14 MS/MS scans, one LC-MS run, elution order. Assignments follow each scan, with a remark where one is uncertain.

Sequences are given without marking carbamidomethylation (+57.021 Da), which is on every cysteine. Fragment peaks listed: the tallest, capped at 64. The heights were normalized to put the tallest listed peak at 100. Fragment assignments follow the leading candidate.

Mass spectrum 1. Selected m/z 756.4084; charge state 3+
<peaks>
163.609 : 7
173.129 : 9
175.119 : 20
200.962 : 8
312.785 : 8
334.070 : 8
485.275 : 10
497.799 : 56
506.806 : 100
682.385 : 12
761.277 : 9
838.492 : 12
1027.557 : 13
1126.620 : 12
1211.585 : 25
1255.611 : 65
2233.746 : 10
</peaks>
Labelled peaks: no assignments
Peptide: no peptide assigned

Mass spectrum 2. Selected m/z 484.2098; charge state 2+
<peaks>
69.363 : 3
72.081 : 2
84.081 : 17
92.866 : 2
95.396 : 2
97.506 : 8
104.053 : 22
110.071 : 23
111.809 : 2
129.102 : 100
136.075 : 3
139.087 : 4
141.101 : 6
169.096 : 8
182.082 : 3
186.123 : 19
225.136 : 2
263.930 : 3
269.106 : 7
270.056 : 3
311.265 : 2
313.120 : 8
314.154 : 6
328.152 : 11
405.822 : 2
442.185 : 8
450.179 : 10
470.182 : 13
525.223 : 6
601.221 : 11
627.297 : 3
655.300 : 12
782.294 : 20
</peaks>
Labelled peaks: no assignments
Peptide: unidentified

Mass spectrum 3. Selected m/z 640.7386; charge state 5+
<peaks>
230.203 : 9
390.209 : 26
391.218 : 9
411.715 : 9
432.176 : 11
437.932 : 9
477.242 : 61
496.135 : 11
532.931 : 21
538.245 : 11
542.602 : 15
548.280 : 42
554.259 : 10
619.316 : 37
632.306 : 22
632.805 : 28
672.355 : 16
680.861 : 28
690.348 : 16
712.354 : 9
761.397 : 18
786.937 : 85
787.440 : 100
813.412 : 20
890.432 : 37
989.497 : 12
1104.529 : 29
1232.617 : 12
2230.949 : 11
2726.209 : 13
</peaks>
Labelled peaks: no assignments
Peptide: not identified

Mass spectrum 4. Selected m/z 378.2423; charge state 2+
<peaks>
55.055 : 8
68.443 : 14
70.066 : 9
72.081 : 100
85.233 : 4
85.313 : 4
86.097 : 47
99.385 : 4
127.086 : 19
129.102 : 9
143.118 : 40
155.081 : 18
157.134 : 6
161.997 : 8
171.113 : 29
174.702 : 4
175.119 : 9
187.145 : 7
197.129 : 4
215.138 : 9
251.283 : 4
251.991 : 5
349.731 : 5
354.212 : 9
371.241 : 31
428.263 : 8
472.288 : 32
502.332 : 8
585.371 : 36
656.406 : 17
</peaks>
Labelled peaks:
mz,ion
175.12,y1 +R
371.24,y3 +PV
472.29,y4 +T
585.37,y5 +I
656.41,y6 +A
171.11,b2 +VA
354.21,y3-NH3
143.12,a2
187.15,internal-IT-CO
197.13,internal-PV
215.14,internal-IT
70.07,Imm-P
72.08,Imm-V
86.10,Imm-L/I
Peptide: VAITPVR
Probability: 0.90

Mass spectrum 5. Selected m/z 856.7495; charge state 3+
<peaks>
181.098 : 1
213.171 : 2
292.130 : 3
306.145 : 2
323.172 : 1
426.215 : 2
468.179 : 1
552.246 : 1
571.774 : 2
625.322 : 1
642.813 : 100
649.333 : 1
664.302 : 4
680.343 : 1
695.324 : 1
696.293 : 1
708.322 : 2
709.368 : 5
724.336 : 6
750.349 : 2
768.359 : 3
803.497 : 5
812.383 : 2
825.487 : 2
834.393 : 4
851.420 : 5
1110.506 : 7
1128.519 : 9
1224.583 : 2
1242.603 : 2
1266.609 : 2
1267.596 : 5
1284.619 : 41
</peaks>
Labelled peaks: no assignments
Peptide: no reliable match

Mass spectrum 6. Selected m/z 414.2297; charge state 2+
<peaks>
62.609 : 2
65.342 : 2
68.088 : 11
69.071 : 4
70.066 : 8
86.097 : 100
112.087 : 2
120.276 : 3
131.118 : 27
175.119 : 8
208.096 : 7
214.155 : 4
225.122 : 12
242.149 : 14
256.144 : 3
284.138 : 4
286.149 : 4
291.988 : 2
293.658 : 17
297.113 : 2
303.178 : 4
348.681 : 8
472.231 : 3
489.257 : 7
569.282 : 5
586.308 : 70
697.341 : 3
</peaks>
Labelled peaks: no assignments
Peptide: unassigned

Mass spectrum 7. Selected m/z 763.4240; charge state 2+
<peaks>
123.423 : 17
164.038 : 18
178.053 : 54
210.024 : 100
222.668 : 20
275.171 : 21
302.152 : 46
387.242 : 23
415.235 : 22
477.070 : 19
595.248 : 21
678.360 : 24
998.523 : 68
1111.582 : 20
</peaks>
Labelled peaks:
mz,ion
275.17,y3 +GAK
998.52,y9
302.15,b3 +IGM
415.24,b4 +L
387.24,a4
Peptide: IGMLIHDETIKGAK
Probability: 0.45
Lower-ranked matches: IGMLLHDETIKGAK (0.45)

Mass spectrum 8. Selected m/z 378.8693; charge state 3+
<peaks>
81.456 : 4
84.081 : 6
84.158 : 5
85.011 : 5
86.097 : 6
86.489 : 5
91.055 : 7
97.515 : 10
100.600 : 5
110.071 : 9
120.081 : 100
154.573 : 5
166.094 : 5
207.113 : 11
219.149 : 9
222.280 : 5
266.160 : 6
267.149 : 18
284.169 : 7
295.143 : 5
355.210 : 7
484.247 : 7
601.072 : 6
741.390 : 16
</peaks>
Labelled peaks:
mz,ion
284.17,y2 +HK
355.21,y3 +A
484.25,y4 +E
741.39,y7 +SAV
266.16,y2-H2O
267.15,y2-NH3
219.15,a2
295.14,internal-FF
84.08,Imm-K-NH3
110.07,Imm-H
120.08,Imm-F
Peptide: VFFSAVEAHK
Probability: 0.65

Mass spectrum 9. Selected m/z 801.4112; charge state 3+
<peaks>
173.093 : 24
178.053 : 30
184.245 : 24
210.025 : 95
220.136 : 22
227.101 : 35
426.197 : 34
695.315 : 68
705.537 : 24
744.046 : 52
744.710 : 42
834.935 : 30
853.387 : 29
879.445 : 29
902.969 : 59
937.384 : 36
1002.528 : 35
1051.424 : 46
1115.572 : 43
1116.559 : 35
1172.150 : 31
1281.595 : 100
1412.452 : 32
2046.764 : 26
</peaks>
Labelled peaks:
mz,ion
853.39,y9
1281.60,y13
902.97,y18++
1002.53,y21++ +GAA
1115.57,y23++ +PE
744.05,y23+++
173.09,b2 +AT
426.20,internal-PEGAA
Peptide: ATPEGAAPGIKKPSMLSSGSMSAAR
Probability: 0.60

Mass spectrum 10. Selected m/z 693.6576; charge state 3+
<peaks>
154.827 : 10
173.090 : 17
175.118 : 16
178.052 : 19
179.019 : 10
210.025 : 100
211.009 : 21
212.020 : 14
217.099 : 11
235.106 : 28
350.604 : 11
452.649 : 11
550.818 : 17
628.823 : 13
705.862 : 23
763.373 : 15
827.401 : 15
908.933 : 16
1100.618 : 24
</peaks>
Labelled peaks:
mz,ion
175.12,y1 +R
705.86,y10++
763.37,y11++ +D
827.40,y12++ +Q
908.93,y13++ +Y
628.82,y9-NH3++
235.11,a2
Peptide: DFYQDHTYHNQWIRR
Probability: 0.90

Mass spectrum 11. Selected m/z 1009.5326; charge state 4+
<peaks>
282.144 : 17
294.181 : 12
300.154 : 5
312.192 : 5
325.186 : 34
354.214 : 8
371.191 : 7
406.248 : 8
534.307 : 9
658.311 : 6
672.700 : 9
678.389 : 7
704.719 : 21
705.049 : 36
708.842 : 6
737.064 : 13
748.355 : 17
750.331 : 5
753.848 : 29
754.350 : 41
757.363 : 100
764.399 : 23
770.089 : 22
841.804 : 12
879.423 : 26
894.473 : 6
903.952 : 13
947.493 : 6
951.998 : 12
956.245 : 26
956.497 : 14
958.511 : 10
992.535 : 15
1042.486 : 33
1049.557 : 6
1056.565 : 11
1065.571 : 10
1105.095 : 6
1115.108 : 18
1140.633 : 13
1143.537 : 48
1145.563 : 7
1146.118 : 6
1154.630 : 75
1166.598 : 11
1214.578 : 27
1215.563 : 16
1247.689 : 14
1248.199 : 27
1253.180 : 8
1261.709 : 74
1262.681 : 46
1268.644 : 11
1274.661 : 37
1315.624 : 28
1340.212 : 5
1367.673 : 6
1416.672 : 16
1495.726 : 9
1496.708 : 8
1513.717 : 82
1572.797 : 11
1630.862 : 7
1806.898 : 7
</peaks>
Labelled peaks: no assignments
Peptide: none found

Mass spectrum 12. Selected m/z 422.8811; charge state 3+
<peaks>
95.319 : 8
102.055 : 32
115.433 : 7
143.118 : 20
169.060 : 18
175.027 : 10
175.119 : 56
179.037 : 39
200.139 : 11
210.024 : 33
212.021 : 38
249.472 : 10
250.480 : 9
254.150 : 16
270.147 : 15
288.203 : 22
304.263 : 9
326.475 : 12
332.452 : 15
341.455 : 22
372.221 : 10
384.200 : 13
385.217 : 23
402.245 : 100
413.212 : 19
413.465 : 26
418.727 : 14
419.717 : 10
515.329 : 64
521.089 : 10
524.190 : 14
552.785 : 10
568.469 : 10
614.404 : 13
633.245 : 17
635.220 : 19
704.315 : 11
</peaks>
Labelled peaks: no assignments
Peptide: not identified

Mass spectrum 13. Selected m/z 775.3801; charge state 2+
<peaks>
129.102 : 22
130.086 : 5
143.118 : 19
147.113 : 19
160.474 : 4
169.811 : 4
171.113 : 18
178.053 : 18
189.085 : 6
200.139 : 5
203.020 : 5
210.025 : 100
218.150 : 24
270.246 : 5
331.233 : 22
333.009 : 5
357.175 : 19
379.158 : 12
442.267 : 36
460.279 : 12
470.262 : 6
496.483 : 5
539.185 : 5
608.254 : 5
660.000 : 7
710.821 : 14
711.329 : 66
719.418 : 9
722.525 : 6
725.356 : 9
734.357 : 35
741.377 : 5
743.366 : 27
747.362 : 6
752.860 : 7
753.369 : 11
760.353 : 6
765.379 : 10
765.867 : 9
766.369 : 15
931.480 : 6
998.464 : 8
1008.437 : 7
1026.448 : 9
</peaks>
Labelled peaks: no assignments
Peptide: unidentified

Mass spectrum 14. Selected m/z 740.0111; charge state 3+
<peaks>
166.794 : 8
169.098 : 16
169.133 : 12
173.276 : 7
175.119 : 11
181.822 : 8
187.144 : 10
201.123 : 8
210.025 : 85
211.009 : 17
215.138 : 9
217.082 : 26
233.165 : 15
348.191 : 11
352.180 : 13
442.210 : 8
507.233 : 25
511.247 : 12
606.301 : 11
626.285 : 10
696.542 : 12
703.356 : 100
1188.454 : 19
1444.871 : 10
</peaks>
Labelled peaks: no assignments
Peptide: no confident match

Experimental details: The study's record names Leishmania tarentolae and Trypanosoma cruzi cruzi. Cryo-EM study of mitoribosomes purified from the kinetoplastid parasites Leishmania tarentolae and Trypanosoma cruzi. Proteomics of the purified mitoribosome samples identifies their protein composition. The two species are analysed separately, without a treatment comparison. Enzyme used for proteolysis: trypsin. Source instrument: Q Exactive.